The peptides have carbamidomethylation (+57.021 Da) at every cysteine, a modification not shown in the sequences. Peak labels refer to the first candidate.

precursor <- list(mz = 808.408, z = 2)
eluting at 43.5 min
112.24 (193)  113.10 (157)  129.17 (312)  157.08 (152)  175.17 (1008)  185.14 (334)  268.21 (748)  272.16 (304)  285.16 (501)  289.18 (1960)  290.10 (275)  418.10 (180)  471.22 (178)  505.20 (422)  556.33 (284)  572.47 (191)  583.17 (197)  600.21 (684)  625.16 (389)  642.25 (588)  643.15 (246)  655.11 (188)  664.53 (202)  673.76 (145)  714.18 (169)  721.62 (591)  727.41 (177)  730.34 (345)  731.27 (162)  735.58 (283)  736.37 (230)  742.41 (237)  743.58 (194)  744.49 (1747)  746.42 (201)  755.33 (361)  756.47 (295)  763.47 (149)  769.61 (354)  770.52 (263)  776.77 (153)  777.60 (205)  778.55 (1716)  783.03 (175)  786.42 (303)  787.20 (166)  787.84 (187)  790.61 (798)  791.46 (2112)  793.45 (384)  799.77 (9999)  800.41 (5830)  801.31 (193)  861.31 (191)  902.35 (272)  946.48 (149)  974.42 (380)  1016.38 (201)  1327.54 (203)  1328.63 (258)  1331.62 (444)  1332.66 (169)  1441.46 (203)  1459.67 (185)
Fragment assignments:
precursor-H2O++ 799.77
y2 289.18
y11++ 744.49
y1 175.17
b2-NH3 268.21
b4 600.21
y5 642.25
b2 285.16
y10 1331.62
y4 505.20
y5-NH3 625.16
b7 974.42
y6 755.33
y2-NH3 272.16
b8++ 556.33
y7 902.35
y5 iso1 643.15
b10 1327.54
y8 1016.38
b3 471.22
y10 iso1 1332.66
y1-H2O 157.08
Putative peptide: KRWENFIHSENR
Posterior probability: 0.99
Alternatives: none
Mods: none
Molecular formula: C71H106N24O20
Theoretical neutral mass: 1614.8015 Da
Matched intensity: 52%
Backbone bonds with an ion: 10 of 11
Neutral mass: 1614.801 Da

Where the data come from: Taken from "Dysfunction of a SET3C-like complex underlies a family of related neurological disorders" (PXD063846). The sample was taken from Mus musculus. Sample conditions: material: cells; treatment: bait: wild-type EGFP-ANKRD11. Protein digestion was performed with trypsin. Fragmented using HCD. Fragment tolerance: 0.5 m/z.